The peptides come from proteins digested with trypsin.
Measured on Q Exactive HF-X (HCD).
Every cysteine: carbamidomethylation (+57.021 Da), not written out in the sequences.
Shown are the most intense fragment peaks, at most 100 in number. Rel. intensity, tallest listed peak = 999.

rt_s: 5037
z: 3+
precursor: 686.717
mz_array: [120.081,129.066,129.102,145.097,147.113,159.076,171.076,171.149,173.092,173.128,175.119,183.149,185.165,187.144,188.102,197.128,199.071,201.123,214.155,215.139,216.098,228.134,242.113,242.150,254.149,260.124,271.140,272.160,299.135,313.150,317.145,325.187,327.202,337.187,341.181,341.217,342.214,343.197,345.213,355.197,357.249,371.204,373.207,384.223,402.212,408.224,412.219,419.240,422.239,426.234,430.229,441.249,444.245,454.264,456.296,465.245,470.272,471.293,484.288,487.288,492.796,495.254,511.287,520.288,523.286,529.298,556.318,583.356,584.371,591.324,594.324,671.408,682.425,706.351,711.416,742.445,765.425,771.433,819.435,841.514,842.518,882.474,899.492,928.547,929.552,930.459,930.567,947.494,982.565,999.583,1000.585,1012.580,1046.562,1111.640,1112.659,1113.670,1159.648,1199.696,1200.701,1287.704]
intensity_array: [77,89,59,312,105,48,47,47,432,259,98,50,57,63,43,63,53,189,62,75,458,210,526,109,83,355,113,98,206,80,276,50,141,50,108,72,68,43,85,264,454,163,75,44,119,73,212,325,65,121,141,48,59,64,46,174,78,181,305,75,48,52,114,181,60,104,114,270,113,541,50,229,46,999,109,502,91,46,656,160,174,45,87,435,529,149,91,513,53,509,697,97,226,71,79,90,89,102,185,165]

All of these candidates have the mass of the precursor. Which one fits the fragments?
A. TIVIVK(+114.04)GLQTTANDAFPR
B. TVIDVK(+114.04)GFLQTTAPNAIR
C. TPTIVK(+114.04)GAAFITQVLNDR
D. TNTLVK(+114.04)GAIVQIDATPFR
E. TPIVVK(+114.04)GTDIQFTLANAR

D: TNTLVK(+114.04)GAIVQIDATPFR. Match counts for b and y ions: 3 for A, 3 for B, 2 for C, 19 for D and 1 for E.

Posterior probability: 99%
Explained peaks: {"imm. F": 120.081, "y1": 175.119, "a2": 188.102, "b2-NH3": 199.071, "b2": 216.098, "internal-GAI": 242.150, "b3-H2O": 299.135, "b3": 317.145, "internal-IVQ": 341.217, "internal-K(+114.04)GA": 371.204, "y3-NH3": 402.212, "b4-H2O": 412.219, "y3": 419.240, "b4": 430.229, "b8-H2O++": 441.249, "y8-H2O++": 465.245, "internal-VK(+114.04)GA": 470.272, "internal-K(+114.04)GAI": 484.288, "b5-H2O": 511.287, "y4": 520.288, "b5": 529.298, "y5": 591.324, "y6": 706.351, "y13++": 765.425, "b6": 771.433, "y7": 819.435, "b8-NH3": 882.474, "b8": 899.492, "y8-NH3": 930.459, "y8": 947.494, "b9": 1012.580, "y9": 1046.562, "b10": 1111.640, "y10": 1159.648, "y12": 1287.704}